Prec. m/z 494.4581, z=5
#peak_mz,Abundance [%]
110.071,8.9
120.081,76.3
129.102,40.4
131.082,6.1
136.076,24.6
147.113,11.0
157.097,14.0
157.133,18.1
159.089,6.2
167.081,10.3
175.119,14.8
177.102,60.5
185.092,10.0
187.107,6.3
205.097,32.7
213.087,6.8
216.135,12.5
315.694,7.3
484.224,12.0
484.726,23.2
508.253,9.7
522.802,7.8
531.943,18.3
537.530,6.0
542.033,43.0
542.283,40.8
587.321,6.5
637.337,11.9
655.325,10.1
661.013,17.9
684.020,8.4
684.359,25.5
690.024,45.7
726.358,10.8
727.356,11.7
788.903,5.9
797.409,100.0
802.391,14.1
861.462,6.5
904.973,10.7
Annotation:
* 175.119 = y(1)
* 315.694 = y(4) 2+
* 522.802 = y(8) 2+
* 587.321 = y(9) 2+
* 684.359 = y(11) 2+
* 797.409 = y(13) 2+
* 531.943 = y(13) 3+
* 861.462 = y(14) 2+
* 904.973 = y(15) 2+
* 637.337 = y(16) 3+
* 661.013 = y(17) 3+
* 690.024 = y(18) 3+
* 205.097 = b(2)
* 788.903 = y(13)-NH3 2+
* 177.102 = a(2)
* 157.097 = internal PS-CO
* 167.081 = internal PS-H2O
* 185.092 = internal PS
* 216.135 = internal SK
* 110.071 = imm. H
* 120.081 = imm. F
* 159.089 = imm. W
Best match: GFVPSATSKPEGHESLVDRWIR [0.99]
PTMs: none | Chemical formula: C110H170N32O33 | Calculated monoisotopic mass: 2467.2608 Da | Bonds covered: 12 of 21 | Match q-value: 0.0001 | From protein: Valine--tRNA ligase (Vars1, Q9Z1Q9) | Organism: Mus musculus

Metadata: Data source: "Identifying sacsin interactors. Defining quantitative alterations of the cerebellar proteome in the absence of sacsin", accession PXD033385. Organisms in this study: Homo sapiens and Mus musculus. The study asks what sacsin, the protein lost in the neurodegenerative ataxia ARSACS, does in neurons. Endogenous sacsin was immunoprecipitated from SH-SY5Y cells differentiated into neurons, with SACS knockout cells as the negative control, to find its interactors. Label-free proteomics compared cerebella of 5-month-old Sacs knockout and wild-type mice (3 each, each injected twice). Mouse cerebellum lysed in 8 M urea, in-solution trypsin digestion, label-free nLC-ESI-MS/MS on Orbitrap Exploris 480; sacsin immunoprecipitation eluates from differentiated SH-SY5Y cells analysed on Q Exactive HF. Sample details: strain: C57BL/6; material: cerebellum; genotype: wild type; extract: whole tissue lysate (8 M urea); method: Orbitrap Exploris 480. The digest was prepared with trypsin. Fragmented using HCD.